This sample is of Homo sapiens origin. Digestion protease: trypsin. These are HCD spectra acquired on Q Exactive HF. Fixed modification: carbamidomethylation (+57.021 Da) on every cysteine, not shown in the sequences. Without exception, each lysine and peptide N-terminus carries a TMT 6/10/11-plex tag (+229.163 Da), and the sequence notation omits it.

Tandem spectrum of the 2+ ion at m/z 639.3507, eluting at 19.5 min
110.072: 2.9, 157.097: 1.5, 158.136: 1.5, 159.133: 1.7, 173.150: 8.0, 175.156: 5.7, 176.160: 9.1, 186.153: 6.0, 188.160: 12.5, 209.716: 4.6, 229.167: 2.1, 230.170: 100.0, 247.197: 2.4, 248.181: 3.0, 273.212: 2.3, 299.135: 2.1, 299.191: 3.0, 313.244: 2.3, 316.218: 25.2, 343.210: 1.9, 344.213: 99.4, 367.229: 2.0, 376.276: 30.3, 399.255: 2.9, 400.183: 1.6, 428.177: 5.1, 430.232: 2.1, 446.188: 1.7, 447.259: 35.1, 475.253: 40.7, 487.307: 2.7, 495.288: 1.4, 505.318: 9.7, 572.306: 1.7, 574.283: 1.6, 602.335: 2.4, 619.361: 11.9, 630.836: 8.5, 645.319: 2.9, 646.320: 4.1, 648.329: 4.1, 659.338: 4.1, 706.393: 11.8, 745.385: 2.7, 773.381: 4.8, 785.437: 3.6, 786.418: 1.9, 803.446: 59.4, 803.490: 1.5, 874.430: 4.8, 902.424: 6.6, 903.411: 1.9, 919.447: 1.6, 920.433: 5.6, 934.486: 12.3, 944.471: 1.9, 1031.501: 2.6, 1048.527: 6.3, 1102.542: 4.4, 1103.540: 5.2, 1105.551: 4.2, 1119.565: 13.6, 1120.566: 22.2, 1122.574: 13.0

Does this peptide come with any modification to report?
None.

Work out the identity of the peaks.
376.276 -> y(1), 505.318 -> y(2), 619.361 -> y(3), 706.393 -> y(4), 803.446 -> y(5), 934.486 -> y(6), 344.213 -> b(1), 475.253 -> b(2), 572.306 -> b(3), 659.338 -> b(4), 773.381 -> b(5), 902.424 -> b(6), 487.307 -> y(2)-H2O, 602.335 -> y(3)-NH3, 785.437 -> y(5)-H2O, 786.418 -> y(5)-NH3, 316.218 -> a(1), 447.259 -> a(2), 745.385 -> a(5), 874.430 -> a(6), 630.836 -> p-NH3++, 299.135 -> PSN internal, 428.177 -> PSNE internal, 230.170 -> tag ion

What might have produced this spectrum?
NMPSNEK [very strong, 99%]

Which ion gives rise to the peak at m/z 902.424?
m/z 902.424, ion b(6), the first 6 residues (NMPSNE), charge 1+.